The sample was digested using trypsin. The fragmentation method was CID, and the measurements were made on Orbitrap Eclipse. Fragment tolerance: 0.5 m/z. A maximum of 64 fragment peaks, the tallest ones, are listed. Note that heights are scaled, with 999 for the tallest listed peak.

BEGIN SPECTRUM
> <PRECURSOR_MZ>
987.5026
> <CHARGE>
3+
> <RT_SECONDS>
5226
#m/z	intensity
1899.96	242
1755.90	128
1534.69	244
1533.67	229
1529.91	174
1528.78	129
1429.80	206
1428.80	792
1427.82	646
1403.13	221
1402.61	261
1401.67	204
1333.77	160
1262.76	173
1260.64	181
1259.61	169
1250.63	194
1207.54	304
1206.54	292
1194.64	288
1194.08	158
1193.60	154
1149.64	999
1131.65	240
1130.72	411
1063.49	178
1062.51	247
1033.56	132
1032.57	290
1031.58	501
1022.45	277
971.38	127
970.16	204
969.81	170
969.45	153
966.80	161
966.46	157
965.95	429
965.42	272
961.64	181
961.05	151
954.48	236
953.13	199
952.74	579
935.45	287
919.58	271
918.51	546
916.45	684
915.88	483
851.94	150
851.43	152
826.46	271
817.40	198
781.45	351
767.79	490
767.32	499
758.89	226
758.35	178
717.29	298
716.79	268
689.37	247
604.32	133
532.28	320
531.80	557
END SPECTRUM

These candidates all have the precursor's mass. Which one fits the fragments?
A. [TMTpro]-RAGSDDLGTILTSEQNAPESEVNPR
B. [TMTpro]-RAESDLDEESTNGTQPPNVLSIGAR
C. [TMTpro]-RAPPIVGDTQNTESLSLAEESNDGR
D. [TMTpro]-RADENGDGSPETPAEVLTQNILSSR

(D)
Matched b and y ion counts: 4 for A, 5 for B, 3 for C and 21 for D.

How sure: 0.99
Explained peaks: b7++ = 531.80 | b2 = 532.28 | y6 = 689.37 | b11++ = 717.29 | b12-H2O++ or b4-H2O = 758.35 | b12++ = 767.32 | y7 = 817.40 | b14++ = 851.43 | b15++ = 915.88 | y8 = 918.51 | y8 M+1 = 919.58 | b16++ = 965.95 | b17++ = 1022.45 | y9 = 1031.58 | y9 M+1 = 1032.57 | b7 = 1062.51 | b7 M+1 = 1063.49 | y10 = 1130.72 | y10 M+1 = 1131.65 | b20++ = 1193.60 | b9 = 1206.54 | y11 = 1259.61 | y13 = 1427.82 | y14 = 1528.78 | b12 = 1533.67 | b12 M+1 = 1534.69